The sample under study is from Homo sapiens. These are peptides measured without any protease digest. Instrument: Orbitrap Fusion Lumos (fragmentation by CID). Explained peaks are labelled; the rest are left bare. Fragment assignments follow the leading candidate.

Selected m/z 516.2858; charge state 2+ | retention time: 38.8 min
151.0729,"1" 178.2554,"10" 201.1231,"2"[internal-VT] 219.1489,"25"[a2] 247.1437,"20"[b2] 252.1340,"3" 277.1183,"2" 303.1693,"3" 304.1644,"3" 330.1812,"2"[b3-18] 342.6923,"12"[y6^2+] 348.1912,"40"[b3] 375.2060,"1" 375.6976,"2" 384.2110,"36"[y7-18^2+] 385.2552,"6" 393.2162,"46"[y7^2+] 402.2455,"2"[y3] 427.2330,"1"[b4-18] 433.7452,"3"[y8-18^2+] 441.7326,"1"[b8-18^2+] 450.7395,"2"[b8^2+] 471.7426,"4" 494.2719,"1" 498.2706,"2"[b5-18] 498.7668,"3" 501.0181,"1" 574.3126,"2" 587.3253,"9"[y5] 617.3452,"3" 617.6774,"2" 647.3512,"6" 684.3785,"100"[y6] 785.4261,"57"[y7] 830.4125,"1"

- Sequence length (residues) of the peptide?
  Residues: 9.

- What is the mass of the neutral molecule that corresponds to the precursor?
  Applying (m/z − 1.00728) × 2 yields 1030.557 Da.

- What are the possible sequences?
  FVTPANNRL (99%)

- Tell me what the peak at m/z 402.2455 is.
  m/z 402.2455 = y3; the last 3 residues (NRL), charge 1+.

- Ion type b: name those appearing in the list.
  b2, b3 and b8.